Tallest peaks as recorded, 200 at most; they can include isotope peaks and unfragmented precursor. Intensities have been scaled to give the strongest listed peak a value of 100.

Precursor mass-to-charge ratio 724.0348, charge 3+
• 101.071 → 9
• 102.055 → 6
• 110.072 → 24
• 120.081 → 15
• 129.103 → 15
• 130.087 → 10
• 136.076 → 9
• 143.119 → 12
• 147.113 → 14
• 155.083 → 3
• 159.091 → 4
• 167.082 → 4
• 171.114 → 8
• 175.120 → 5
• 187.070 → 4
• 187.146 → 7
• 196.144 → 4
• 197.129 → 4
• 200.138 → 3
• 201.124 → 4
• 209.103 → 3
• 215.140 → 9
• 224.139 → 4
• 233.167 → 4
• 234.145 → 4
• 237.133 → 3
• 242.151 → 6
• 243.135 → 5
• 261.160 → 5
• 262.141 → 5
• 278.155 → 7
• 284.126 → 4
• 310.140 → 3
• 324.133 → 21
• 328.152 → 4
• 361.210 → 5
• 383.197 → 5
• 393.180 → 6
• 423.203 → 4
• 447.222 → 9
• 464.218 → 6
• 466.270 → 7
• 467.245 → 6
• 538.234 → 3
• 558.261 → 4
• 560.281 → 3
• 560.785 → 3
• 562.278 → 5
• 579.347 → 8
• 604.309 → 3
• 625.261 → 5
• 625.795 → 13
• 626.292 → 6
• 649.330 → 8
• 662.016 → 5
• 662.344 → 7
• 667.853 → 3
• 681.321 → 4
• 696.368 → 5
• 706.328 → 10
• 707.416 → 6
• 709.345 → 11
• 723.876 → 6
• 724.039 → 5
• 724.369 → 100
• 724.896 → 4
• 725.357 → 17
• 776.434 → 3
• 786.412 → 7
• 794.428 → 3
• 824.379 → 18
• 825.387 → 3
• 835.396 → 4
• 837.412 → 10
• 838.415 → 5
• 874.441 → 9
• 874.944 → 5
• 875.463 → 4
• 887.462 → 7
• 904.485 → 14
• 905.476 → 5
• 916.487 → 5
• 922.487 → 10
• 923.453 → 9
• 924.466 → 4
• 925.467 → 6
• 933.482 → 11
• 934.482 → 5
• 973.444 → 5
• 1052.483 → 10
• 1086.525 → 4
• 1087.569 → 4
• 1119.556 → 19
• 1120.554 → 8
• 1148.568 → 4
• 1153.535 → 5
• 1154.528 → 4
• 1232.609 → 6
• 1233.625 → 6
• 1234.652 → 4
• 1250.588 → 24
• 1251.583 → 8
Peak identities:
m/z 102.055: E immonium
m/z 110.072: H immonium
m/z 120.081: F immonium
m/z 129.103: y1-H2O
m/z 130.087: y1-NH3
m/z 147.113: y1
m/z 187.070: b2
m/z 262.141: y2
m/z 284.126: internal-GEP
m/z 324.133: b3
m/z 361.210: y3
m/z 423.203: b4
m/z 467.245: y8++
m/z 538.234: b5
m/z 560.281: y10++
m/z 560.785: y10++ M+1
m/z 625.261: b6
m/z 662.016: y18+++
m/z 706.328: b7-H2O
m/z 724.039: precursor+++
m/z 837.412: b8
m/z 838.415: b8 M+1
m/z 874.441: y16++
m/z 874.944: y16++ M+1
m/z 933.482: y8
m/z 934.482: y8 M+1
m/z 1119.556: y10
m/z 1120.554: y10 M+1
m/z 1232.609: y11
What it could be:
* DAHVDSVLTLGEPFRGDVDK, 0.99
Mods: none; Bonds covered: 12 of 19; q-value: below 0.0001; Species: Saccharomyces cerevisiae; Order taken from the database: D1-A2, V7-L8, G11-E12, P13-D17

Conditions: The origin of the sample is Saccharomyces cerevisiae. Experimental condition: material: mitochondria; genotype: fmp40 deletion; method: Orbitrap Exploris 480, DDA positive mode. Proteins were subjected to digestion with trypsin. Acquired with HCD fragmentation.